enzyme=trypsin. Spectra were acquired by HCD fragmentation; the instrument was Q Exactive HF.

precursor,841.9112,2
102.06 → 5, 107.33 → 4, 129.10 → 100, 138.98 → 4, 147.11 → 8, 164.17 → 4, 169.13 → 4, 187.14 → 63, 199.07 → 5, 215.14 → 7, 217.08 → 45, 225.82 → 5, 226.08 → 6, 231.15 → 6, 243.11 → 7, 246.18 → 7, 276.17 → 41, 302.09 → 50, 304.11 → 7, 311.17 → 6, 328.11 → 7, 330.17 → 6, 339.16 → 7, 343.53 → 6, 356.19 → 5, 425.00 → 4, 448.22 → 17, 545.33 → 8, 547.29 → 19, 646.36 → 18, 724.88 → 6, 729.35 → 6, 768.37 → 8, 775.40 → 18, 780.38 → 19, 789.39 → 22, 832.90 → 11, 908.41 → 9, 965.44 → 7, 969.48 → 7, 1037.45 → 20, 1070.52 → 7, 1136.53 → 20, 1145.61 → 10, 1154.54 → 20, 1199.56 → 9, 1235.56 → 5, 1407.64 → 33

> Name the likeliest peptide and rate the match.
FKGDVVEKIESESES (confidence 99%)

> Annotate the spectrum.
102.06: immonium E, 217.08: y(2)-H2O, 276.17: b(2), 304.11: y(3)-H2O, 330.17: internal-IES, 448.22: b(4), 547.29: b(5), 646.36: b(6), 724.88: b(13)(2+), 768.37: y(14)(2+), 775.40: b(7), 780.38: b(14)-H2O(2+), 789.39: b(14)(2+), 832.90: prec-H2O(2+), 908.41: y(8), 1037.45: y(9), 1136.53: y(10), 1145.61: b(10), 1407.64: y(13)

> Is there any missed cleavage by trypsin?
Count: 2. Location: after K2 and K8.